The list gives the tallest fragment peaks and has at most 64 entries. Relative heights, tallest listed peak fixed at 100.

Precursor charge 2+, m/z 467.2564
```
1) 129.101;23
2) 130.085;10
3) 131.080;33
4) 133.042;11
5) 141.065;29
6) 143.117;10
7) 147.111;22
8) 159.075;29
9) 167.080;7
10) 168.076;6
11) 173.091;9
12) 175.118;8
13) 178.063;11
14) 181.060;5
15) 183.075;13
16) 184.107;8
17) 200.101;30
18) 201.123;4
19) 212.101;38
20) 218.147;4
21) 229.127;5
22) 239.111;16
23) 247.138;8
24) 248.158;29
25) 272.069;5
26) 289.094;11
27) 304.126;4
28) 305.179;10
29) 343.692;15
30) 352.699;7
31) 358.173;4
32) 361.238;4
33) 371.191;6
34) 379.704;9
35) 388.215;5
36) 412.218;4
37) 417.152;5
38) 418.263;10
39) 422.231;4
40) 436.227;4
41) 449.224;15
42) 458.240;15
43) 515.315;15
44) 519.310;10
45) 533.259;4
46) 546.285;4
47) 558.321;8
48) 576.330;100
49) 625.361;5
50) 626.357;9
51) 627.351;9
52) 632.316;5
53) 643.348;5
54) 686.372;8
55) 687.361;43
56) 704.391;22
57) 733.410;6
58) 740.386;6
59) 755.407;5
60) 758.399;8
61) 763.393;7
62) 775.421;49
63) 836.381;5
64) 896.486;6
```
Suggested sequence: GTAQGTGLTK (0.90)
Elemental formula: C38H68N12O15 | Error: +5.9 ppm | Explained intensity: 67% | Backbone bonds with an ion: 8 of 9 | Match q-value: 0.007 | Precursor neutral mass: 932.498 Da | Order not fixed by the main ion series: G1-T2
Ions assigned: y1 +K = 147.11, y2 +T = 248.16, y3 +L = 361.24, y4 +G = 418.26, y5 +T = 519.31, y6 +G = 576.33, y7 +Q = 704.39, y7(2+) = 352.70, y8 +A = 775.42, y8(2+) = 388.22, b2 +GT = 159.08, b4 +AQ = 358.17, y1-H2O = 129.10, y1-NH3 = 130.09, y6-H2O = 558.32, y7-H2O = 686.37, y7-NH3 = 687.36, y7-H2O(2+) = 343.69, y8-NH3 = 758.40, y8-NH3(2+) = 379.70, b2-H2O = 141.07, b3-H2O = 212.10, a2 = 131.08, p-H2O(2+) = 458.24, internal-TA = 173.09, internal-AQ = 200.10

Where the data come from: Proteins were cut into peptides with trypsin. Fragmentation was carried out by HCD, with Orbitrap Exploris 480 as the instrument.